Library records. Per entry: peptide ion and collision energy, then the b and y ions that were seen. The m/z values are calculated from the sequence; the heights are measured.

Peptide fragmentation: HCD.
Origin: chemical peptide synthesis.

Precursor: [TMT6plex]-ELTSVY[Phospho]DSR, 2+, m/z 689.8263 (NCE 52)
	175.119 / 41 (y1)
	262.151 / 100 (y2)
	359.213 / 54 (b1)
	377.178 / 5 (y3)
	472.297 / 19 (b2)
	573.345 / 17 (b3)
	660.377 / 13 (b4)

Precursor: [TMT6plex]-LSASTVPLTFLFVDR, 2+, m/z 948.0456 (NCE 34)
	175.119 / 83 (y1)
	343.254 / 58 (b1)
	430.286 / 42 (b2)
	501.323 / 25 (b3)
	588.355 / 25 (b4)
	689.403 / 50 (b5)
	788.472 / 100 (b6)
	1107.620 / 83 (y9)
	1206.688 / 8 (y10)
	1307.736 / 8 (y11)
	1394.768 / 17 (y12)
	1465.805 / 17 (y13)
	1552.837 / 42 (y14)

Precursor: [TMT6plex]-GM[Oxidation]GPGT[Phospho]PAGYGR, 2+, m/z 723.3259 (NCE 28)
	175.119 / 3 (y1)
	232.140 / 4 (y2)
	287.192 / 1 (b1)
	395.204 / 3 (y3)
	434.227 / 3 (b2)
	452.225 / 9 (y4)
	491.249 / 3 (b3)
	620.315 / 100 (y6)
	645.323 / 2 (b5)
	826.337 / 4 (b6)
	955.403 / 1 (y9)
	994.427 / 4 (b8)
	1012.425 / 1 (y10)

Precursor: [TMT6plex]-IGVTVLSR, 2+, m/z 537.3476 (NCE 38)
	175.119 / 90 (y1)
	262.151 / 15 (y2)
	343.254 / 47 (b1)
	375.235 / 6 (y3)
	400.276 / 29 (b2)
	474.303 / 11 (y4)
	499.344 / 39 (b3)
	575.351 / 21 (y5)
	600.392 / 94 (b4)
	674.420 / 9 (y6)
	699.460 / 94 (b5)
	731.441 / 100 (y7)
	812.544 / 42 (b6)
	899.576 / 31 (b7)

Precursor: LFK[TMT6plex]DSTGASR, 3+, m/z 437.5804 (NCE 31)
	175.119 / 7 (y1)
	246.132 / 1 (y5^2+)
	261.160 / 8 (b2)
	262.151 / 2 (y2)
	309.712 / 5 (b3^2+)
	333.188 / 4 (y3)
	367.226 / 3 (b4^2+)
	390.210 / 31 (y4)
	410.742 / 1 (b5^2+)
	491.257 / 34 (y5)
	525.295 / 4 (b8^2+)
	525.791 / 100 (y8^2+)
	578.289 / 25 (y6)
	599.325 / 55 (y9^2+)
	618.418 / 3 (b3)
	693.316 / 20 (y7)
	733.445 / 3 (b4)